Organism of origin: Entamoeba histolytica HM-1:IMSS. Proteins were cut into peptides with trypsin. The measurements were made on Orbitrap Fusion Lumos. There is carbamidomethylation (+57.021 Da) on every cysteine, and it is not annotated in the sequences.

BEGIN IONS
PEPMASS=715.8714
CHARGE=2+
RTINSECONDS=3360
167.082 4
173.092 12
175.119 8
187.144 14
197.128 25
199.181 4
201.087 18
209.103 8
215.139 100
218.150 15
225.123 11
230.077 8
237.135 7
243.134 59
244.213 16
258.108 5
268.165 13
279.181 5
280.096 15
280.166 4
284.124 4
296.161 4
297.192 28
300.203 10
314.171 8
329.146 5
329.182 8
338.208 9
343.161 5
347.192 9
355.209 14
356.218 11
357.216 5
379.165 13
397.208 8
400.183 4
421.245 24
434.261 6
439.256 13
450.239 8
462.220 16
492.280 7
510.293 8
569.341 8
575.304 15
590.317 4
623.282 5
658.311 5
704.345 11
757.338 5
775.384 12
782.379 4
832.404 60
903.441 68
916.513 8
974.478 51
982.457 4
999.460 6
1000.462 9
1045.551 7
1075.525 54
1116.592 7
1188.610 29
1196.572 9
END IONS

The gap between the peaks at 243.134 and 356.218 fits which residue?
A difference of 113.084 is observed; it matches leucine or isoleucine (L/I), residue mass 113.084.

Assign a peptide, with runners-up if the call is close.
EILTAAGAEIDEAK
P(correct): 0.99
Could also be: none

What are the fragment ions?
173.092,TA internal
201.087,AE internal
215.139,a2
218.150,y2
225.123,b2-H2O
243.134,b2
258.108,GAE internal
296.161,AEI-H2O internal
314.171,AEI internal
329.146,AGAE internal
329.182,y3-H2O
338.208,b3-H2O
347.192,y3
356.218,b3
357.216,LTAA internal
439.256,b4-H2O
462.220,y4
510.293,b5-H2O
575.304,y5
704.345,y6
775.384,y7
832.404,y8
903.441,y9
974.478,y10
1075.525,y11
1188.610,y12